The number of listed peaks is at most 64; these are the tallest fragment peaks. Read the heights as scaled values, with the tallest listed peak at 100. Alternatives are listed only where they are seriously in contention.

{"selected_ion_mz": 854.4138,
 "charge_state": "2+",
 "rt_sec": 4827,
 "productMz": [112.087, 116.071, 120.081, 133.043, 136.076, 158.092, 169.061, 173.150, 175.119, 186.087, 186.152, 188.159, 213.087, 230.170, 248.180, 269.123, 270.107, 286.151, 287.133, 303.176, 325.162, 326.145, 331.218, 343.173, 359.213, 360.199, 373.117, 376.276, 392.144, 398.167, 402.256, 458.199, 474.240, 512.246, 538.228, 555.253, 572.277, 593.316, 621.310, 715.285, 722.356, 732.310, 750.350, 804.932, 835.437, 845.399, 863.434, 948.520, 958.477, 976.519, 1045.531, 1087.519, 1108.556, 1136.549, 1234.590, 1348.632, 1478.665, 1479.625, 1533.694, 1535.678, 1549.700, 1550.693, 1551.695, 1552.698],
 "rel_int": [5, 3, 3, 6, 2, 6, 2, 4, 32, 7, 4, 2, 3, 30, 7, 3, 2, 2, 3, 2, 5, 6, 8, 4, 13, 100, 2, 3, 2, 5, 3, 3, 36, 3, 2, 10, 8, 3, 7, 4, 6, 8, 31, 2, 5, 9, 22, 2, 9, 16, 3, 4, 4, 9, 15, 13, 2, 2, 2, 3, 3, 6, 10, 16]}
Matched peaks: 175.119: y1, 303.176: y2, 360.199: y3, 572.277: y5, 732.310: y6, 845.399: y7, 958.477: y8, 1087.519: y9, 1234.590: y10, 359.213: b1, 474.240: b2, 621.310: b3, 750.350: b4, 863.434: b5, 976.519: b6, 1136.549: b7, 1348.632: b9, 158.092: y1-NH3, 286.151: y2-NH3, 343.173: y3-NH3, 458.199: y4-NH3, 555.253: y5-NH3, 715.285: y6-NH3, 331.218: a1, 593.316: a3, 722.356: a4, 835.437: a5, 948.520: a6, 1108.556: a7, 186.087: GQ internal, 213.087: PD internal, 270.107: PDG internal, 373.117: C[Carbamidomethyl]PD internal, 392.144: DFE internal, 398.167: PDGQ internal, 112.087: immonium R-NH3, 120.081: immonium F, 133.043: immonium C(cam), 230.170: whole tag
ID: [TMT6plex]-EDFELLC[Carbamidomethyl]PDGQR [firm, 99%]
Mods: a TMT 6/10/11-plex tag on the N-terminus and carbamidomethylation on C7
Theoretical neutral mass: 1706.8137 Da
Precursor mass error: -0.4 ppm
Bonds covered: 10 of 11
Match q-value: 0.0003
Measured neutral mass: 1706.813 Da

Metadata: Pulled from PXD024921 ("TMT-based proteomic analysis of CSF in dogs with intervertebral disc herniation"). The sample was obtained from Canis lupus familiaris. Sample details: material: cerebrospinal fluid; multiplexed groups: intervertebral disc herniation and healthy control, with pooled internal standard. The protease here was trypsin. Source instrument: Q Exactive Plus.